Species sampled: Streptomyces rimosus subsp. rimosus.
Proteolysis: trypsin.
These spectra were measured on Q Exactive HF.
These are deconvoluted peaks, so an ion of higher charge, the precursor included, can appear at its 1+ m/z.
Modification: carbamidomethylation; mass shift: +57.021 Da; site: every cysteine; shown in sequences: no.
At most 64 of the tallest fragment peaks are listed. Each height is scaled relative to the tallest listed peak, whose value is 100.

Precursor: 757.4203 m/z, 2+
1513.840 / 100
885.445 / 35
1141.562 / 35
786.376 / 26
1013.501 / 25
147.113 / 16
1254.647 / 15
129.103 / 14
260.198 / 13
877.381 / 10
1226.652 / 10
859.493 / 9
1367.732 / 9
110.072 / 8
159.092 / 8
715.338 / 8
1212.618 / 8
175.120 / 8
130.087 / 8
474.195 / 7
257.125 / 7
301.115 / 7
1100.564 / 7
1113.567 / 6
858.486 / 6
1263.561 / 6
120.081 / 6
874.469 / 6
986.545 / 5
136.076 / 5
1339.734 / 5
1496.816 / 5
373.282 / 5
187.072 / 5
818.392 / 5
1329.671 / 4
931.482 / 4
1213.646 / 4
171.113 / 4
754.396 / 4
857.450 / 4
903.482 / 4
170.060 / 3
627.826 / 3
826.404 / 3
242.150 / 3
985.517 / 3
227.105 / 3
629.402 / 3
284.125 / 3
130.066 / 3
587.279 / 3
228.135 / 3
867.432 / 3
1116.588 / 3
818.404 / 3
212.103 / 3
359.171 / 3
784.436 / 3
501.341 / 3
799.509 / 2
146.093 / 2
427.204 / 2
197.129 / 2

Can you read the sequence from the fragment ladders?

The uncharged mass of the precursor at m/z 757.4203 (2+) is 1512.826 Da.

The y-ion series, read from the C-terminus, with a start of 19.018 (water plus a proton):
y1 147.113: +128.095 = K
y2 260.198: +113.085 = L/I
y3 373.282: +113.084 = L/I
y4 501.341: +128.059 = Q
y5 629.402: +128.061 = Q
y7 799.509: +170.107 = perhaps A + V, or G + L/I (order unknown)
Last y ion to whole peptide (MH+): 714.32 = an unassigned stretch

b-ion ladder, read starting at the N-terminus, from a single proton (1.007):
b? 359.171: +358.164 = an unassigned stretch
b? 474.195: +115.024 = D
b? 587.279: +113.084 = L/I
b? 715.338: +128.059 = Q
b? 786.376: +71.038 = A
b? 885.445: +99.069 = V
b? 1013.501: +128.056 = Q
b? 1141.562: +128.061 = Q
b? 1254.647: +113.085 = L/I
b? 1367.732: +113.085 = L/I
Final b -> MH+ less water: 128.09 = K

Together the steps give <gap 358.164>DLQAVQQLLK, with each open stretch written as its mass. Leu and Ile weigh the same, so both are written L.

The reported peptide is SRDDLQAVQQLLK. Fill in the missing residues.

The gap of 358.164 is SRD, calculated 358.160.
Its calculated mass is 1512.826 Da, and the precursor gives 1512.826.

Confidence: 0.99
Fragment ions: 147.113 = y1 | 260.198 = y2 | 373.282 = y3 | 501.341 = y4 | 629.402 = y5 | 799.509 = y7 | 359.171 = b3 | 474.195 = b4 | 587.279 = b5 | 715.338 = b6 | 786.376 = b7 | 885.445 = b8 | 1013.501 = b9 | 1141.562 = b10 | 1254.647 = b11 | 627.826 = b11(2+) | 1367.732 = b12 | 129.103 = y1-18 | 130.087 = y1-17 | 867.432 = b8-18 | 857.450 = a8 | 1113.567 = a10 | 1226.652 = a11 | 1339.734 = a12 | 1513.840 = precursor | 171.113 = internal-AV | 228.135 = internal-VQ | 242.150 = internal-LQ | 257.125 = internal-QQ